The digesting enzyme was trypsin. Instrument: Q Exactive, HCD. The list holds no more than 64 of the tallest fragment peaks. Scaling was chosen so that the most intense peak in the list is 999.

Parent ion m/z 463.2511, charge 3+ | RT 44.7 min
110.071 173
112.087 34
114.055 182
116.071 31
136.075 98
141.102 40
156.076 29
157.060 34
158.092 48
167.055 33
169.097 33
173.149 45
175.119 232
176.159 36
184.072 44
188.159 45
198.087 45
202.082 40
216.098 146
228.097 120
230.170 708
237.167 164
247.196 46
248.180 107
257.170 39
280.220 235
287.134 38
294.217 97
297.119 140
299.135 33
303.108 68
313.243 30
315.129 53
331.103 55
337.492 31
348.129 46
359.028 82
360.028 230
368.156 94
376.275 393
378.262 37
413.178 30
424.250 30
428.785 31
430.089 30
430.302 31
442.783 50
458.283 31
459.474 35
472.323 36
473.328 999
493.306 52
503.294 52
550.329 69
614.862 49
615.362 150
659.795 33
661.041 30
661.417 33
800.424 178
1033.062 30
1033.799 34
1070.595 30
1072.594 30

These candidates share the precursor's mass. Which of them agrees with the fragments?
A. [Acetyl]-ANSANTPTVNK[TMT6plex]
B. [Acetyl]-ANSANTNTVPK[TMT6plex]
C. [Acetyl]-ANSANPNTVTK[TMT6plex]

(B)
Compare the matched b and y ions: 4 for A, 6 for B and 4 for C.

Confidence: 95%
Fragment ions: [(114.06, "b1+"), (228.10, "b2+"), (230.17, "whole tag"), (237.17, "y2++"), (287.13, "a3+"), (297.12, "b3-H2O+"), (315.13, "b3+"), (368.16, "b4-H2O+"), (376.28, "y1+"), (473.33, "y2+")]